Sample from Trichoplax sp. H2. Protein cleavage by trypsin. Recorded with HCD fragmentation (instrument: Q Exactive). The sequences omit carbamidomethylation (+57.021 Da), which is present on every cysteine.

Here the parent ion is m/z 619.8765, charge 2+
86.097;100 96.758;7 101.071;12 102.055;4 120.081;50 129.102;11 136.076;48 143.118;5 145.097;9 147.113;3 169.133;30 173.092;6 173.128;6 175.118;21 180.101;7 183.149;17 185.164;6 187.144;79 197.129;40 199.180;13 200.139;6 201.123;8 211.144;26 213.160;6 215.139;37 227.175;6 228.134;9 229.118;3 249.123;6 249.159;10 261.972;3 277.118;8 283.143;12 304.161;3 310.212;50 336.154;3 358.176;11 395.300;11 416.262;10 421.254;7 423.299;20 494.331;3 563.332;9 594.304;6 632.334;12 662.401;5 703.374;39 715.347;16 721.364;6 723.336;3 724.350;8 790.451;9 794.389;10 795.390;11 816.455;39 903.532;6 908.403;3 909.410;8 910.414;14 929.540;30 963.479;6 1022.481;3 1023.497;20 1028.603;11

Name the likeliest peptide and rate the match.
IPVLIATDVAAR
Confidence: firm, 99%
Alternatives: nothing close

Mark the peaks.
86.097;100 [L/I immonium] 96.758;7 [n/a] 101.071;12 [n/a] 102.055;4 [n/a] 120.081;50 [n/a] 129.102;11 [n/a] 136.076;48 [n/a] 143.118;5 [n/a] 145.097;9 [n/a] 147.113;3 [n/a] 169.133;30 [n/a] 173.092;6 [n/a] 173.128;6 [n/a] 175.118;21 [y1] 180.101;7 [n/a] 183.149;17 [a2] 185.164;6 [n/a] 187.144;79 [n/a] 197.129;40 [n/a] 199.180;13 [n/a] 200.139;6 [n/a] 201.123;8 [n/a] 211.144;26 [b2] 213.160;6 [n/a] 215.139;37 [n/a] 227.175;6 [n/a] 228.134;9 [n/a] 229.118;3 [n/a] 249.123;6 [n/a] 249.159;10 [n/a] 261.972;3 [n/a] 277.118;8 [n/a] 283.143;12 [n/a] 304.161;3 [n/a] 310.212;50 [b3] 336.154;3 [n/a] 358.176;11 [n/a] 395.300;11 [a4] 416.262;10 [y4] 421.254;7 [n/a] 423.299;20 [b4] 494.331;3 [int(PVLIA)] 563.332;9 [y11++] 594.304;6 [n/a] 632.334;12 [y6] 662.401;5 [n/a] 703.374;39 [y7] 715.347;16 [n/a] 721.364;6 [n/a] 723.336;3 [n/a] 724.350;8 [n/a] 790.451;9 [n/a] 794.389;10 [n/a] 795.390;11 [n/a] 816.455;39 [y8] 903.532;6 [n/a] 908.403;3 [n/a] 909.410;8 [n/a] 910.414;14 [n/a] 929.540;30 [y9] 963.479;6 [n/a] 1022.481;3 [n/a] 1023.497;20 [n/a] 1028.603;11 [y10]

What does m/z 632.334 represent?
Ion: y6. m/z: 632.334. Corresponds to the last 6 residues (TDVAAR), charge 1+.